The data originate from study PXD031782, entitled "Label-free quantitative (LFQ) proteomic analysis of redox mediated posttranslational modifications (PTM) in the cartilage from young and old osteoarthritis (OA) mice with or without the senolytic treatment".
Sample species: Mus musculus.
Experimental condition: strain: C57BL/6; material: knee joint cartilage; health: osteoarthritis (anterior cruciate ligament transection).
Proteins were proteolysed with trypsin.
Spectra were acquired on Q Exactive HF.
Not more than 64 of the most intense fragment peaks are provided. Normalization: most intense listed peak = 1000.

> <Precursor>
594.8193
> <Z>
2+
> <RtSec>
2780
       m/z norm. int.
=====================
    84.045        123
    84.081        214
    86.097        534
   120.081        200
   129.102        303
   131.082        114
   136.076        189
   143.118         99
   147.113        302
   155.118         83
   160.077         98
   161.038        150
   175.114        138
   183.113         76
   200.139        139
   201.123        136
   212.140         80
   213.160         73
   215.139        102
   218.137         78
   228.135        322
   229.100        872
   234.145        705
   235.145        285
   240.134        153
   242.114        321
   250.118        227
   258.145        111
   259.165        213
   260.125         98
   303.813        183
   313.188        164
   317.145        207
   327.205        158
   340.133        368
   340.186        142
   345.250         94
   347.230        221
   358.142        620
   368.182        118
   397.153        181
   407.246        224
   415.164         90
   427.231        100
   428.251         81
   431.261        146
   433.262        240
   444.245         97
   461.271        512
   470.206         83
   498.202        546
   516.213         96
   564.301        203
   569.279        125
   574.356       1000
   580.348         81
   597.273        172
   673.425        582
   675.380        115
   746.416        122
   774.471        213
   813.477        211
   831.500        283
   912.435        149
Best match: C(pyrocam)ITGTVLNISK [0.70]
Measured neutral mass: 1187.624 Da
Ion assignments:
147.113	y1
234.145	y2
347.230	y3
461.271	y4
574.356	y5
673.425	y6
774.471	y7
831.500	y8
358.142	b3
415.164	b4
516.213	b5
129.102	y1-H2O
444.245	y4-NH3
813.477	y8-H2O
407.246	y8-H2O++
340.133	b3-H2O
397.153	b4-H2O
498.202	b5-H2O
597.273	b6-H2O
229.100	a2
183.113	int TV-H2O
200.139	int LN-CO
201.123	int TV
213.160	int VL
215.139	int IT
228.135	int LN
240.134	int GTV-H2O
242.114	int TGT-H2O
258.145	int GTV
260.125	int TGT
327.205	int VLN
428.251	int TVLN
84.081	imm K-NH3
86.097	imm L/I